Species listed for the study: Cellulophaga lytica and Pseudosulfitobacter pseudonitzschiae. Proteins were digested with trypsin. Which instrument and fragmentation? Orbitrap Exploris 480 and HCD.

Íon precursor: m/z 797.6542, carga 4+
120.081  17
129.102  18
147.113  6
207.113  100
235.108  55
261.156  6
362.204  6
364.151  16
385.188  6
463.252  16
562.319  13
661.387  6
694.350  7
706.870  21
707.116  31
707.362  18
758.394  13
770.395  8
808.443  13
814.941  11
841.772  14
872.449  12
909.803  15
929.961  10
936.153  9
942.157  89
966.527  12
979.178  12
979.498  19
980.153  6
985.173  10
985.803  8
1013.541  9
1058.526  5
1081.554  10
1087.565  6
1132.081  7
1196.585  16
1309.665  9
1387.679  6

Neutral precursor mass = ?
3186.588 Da, calculated as (m/z − 1.00728) × 4.

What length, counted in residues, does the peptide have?
29 residues long.

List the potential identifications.
SFEPGFTLAERADTLDKLDDGTFVVTTNK (firm, 99%)

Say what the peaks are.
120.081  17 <imm(F)>
129.102  18 <y1-H2O>
147.113  6 <y1>
207.113  100 <a2>
235.108  55 <b2>
261.156  6 <y2>
362.204  6 <y3>
364.151  16 <b3>
385.188  6 <?>
463.252  16 <y4>
562.319  13 <y5>
661.387  6 <y6>
694.350  7 <?>
706.870  21 <y26⁴⁺>
707.116  31 <y26⁴⁺+i>
707.362  18 <y26⁴⁺+2i>
758.394  13 <?>
770.395  8 <y21³⁺>
808.443  13 <?>
814.941  11 <?>
841.772  14 <y23³⁺>
872.449  12 <?>
909.803  15 <y25³⁺>
929.961  10 <?>
936.153  9 <?>
942.157  89 <y26³⁺>
966.527  12 <y9>
979.178  12 <?>
979.498  19 <?>
980.153  6 <?>
985.173  10 <y27³⁺>
985.803  8 <?>
1013.541  9 <?>
1058.526  5 <?>
1081.554  10 <y10>
1087.565  6 <?>
1132.081  7 <?>
1196.585  16 <y11>
1309.665  9 <y12>
1387.679  6 <?>